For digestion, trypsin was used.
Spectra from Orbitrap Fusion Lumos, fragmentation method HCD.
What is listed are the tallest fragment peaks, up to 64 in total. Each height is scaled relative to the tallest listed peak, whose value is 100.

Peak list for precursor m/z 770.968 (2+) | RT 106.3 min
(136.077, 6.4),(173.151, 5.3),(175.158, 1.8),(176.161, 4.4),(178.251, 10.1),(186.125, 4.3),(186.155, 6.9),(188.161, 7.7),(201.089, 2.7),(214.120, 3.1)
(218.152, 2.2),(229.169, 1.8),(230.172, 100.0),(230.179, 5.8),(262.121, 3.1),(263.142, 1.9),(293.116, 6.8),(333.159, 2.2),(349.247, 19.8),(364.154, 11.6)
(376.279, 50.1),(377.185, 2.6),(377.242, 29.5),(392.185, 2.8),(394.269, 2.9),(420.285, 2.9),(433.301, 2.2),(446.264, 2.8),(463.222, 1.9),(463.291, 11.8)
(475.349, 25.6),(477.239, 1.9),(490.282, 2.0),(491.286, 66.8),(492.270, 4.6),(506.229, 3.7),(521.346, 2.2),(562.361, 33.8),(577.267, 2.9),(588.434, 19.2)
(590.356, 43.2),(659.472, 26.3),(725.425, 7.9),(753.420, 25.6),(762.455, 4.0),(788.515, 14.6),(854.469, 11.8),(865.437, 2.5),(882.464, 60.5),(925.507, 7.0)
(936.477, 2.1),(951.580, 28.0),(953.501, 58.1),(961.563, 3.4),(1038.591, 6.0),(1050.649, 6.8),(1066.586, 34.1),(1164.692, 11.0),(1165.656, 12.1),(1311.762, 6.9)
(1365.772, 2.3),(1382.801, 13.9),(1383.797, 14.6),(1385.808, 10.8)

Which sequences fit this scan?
{"(+229.16)-FNVYEALVK(+229.16)": 0.99}

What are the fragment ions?
intact tag 230.172, b2 491.286, b5 882.464, b6 953.501, y1 376.279, b3 590.356, b7 1066.586, a3 562.361, b1 377.242, y6 951.580, y4 659.472, y2 475.349, b4 753.420, a1 349.247, y3 588.434, y5 788.515, b8 1165.656, a5 854.469, a2 463.291, internal YEA 364.154, y8 1164.692, a4 725.425, a6 925.507, internal YE 293.116, y7 1050.649, immonium Y 136.077, a7 1038.591, internal NV-CO 186.125, p-NH3++ 762.455, internal NVYE 506.229, internal NV 214.120, internal VYE 392.185, internal EA 201.089, internal NVY 377.185, b5-NH3 865.437, b6-NH3 936.477, internal VYEA 463.222, internal YEAL 477.239, internal VY 263.142

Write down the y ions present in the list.
y1, y2, y3, y4, y5, y6, y7 and y8.

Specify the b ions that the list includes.
b1, b2, b3, b4, b5, b6, b7 and b8.

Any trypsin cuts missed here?
No, none.